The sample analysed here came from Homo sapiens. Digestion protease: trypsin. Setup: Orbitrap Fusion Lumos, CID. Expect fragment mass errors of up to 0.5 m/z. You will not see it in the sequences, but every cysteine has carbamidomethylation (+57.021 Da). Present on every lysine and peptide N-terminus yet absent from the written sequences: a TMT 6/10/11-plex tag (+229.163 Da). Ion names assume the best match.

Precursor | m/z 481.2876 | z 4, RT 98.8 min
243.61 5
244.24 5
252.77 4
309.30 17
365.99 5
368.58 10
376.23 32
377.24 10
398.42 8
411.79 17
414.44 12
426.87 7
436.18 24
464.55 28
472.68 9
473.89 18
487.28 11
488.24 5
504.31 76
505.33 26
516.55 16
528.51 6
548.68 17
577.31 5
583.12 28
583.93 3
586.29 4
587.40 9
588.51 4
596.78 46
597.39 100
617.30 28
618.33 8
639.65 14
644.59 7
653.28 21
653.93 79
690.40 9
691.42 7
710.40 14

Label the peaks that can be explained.
252.77: y2++, 309.30: y3++, 376.23: y1, 377.24: y1 M+1, 411.79: y8+++, 414.44: b5++, 436.18: b9+++, 473.89: b10+++, 487.28: y2-NH3, 504.31: y2, 505.33: y2 M+1, 516.55: b11+++, 528.51: b7++, 548.68: y7++, 577.31: b3, 596.78: b8++, 617.30: y3, 618.33: y3 M+1, 653.28: b9++, 690.40: b4, 710.40: b10++

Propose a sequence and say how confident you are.
1. PYSLHLDHIIQK, 0.99

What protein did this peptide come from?
Rapamycin-insensitive companion of mTOR (RICTOR, Q6R327), residues 489 to 500.